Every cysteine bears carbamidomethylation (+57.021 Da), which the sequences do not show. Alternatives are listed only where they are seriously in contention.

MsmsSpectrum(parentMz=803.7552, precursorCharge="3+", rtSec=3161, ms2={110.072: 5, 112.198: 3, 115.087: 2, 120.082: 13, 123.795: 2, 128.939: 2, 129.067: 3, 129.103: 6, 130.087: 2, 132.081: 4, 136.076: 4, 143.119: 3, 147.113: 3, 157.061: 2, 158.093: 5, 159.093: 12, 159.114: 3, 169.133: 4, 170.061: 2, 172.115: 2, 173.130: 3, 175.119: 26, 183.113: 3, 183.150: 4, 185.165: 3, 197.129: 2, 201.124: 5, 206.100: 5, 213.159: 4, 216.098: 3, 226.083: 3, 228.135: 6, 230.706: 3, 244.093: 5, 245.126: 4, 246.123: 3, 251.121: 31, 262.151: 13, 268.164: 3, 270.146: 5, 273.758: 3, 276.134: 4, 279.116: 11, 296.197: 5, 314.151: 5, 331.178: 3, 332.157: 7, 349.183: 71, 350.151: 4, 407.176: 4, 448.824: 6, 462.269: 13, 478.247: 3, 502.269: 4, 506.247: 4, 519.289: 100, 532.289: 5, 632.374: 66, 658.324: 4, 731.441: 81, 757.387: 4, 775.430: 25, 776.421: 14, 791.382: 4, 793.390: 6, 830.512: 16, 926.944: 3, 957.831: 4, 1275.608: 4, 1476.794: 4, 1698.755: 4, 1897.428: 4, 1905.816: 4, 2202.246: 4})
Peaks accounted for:
| m/z | ion |
|---|---|
| 175.119 | y1 |
| 262.151 | y2 |
| 349.183 | y3 |
| 462.269 | y4 |
| 519.289 | y5 |
| 632.374 | y6 |
| 731.441 | y7 |
| 830.512 | y8 |
| 279.116 | b2 |
| 350.151 | b3 |
| 407.176 | b4 |
| 506.247 | b5 |
| 793.390 | b8 |
| 158.093 | y1-NH3 |
| 245.126 | y2-NH3 |
| 332.157 | y3-NH3 |
| 251.121 | a2 |
| 478.247 | a5 |
| 129.067 | internal AG |
| 173.130 | internal SI-CO |
| 183.113 | internal SI-H2O |
| 185.165 | internal VL-CO |
| 201.124 | internal SI |
| 213.159 | internal VL |
| 216.098 | internal NE-CO |
| 226.083 | internal NE-H2O |
| 228.135 | internal LN |
| 244.093 | internal NE |
| 276.134 | internal FAG |
| 120.082 | imm. F |
Top candidate: MFAGVSSIILNEDNSVVLGISSR via the M+1 peak (highly likely)
Modifications: none
Formula: C104H174N28O35S
Monoisotopic mass: 2407.2417 Da
Backbone bonds with an ion: 13 of 22
Species: Homo sapiens
Residues whose order the peaks leave open: M1-F2, S6-I8, I9-S15

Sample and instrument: The origin of the sample is Homo sapiens. Peptides were produced with trypsin as the protease. Tandem mass spectra were obtained by HCD.